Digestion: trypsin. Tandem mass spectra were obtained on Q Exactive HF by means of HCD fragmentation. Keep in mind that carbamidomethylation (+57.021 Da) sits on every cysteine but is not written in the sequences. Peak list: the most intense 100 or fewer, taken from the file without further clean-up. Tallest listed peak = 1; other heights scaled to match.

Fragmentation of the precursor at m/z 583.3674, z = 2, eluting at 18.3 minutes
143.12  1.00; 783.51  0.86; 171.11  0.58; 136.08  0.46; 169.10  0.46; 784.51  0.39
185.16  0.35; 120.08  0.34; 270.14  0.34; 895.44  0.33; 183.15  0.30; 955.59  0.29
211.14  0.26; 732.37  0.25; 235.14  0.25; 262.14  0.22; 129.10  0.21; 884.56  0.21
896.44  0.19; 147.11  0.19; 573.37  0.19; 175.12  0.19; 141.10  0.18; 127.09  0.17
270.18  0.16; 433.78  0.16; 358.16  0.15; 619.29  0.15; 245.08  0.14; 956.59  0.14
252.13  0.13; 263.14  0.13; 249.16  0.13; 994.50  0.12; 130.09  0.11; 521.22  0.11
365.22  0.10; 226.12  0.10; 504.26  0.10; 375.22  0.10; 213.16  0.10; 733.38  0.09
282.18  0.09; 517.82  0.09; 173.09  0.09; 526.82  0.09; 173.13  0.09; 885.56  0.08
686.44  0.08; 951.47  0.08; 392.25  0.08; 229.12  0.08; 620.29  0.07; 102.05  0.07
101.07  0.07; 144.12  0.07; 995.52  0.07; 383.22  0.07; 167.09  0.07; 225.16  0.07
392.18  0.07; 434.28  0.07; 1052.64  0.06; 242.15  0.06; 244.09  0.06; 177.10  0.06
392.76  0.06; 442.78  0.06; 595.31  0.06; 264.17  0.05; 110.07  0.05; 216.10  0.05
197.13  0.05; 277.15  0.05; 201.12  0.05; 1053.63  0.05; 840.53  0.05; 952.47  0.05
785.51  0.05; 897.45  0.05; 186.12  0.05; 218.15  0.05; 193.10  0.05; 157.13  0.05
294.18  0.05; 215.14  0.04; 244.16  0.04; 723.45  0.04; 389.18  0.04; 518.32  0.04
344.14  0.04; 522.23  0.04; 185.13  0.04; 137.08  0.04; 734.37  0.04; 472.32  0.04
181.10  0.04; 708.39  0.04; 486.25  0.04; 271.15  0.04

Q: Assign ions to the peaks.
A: y7+ at 783.51 | y7+ iso1 at 784.51 | int(PAT) at 270.14 | a2+ at 183.15 | y9+ at 955.59 | b2+ at 211.14 | y8+ at 884.56 | y5+ at 573.37 | y1+ at 175.12 | y8-H2O++ at 433.78 | y9+ iso1 at 956.59 | int(PAT-H2O) at 252.13 | b4-H2O+ at 365.22 | b3+ at 282.18 | y10-H2O++ at 517.82 | y10++ at 526.82 | y8+ iso1 at 885.56 | y6+ at 686.44 | y7++ at 392.25 | b4+ at 383.22 | y8-H2O++ iso1 at 434.28 | y10+ at 1052.64 | y7++ iso1 at 392.76 | y8++ at 442.78 | b3-H2O+ at 264.17 | y10+ iso1 at 1053.63 | y7+ iso2 at 785.51 | y10-H2O++ iso1 at 518.32 | y4+ at 472.32 | int(PAT) iso1 at 271.15

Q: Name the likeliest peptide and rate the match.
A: LPATPITVVVR
Conf.: near certain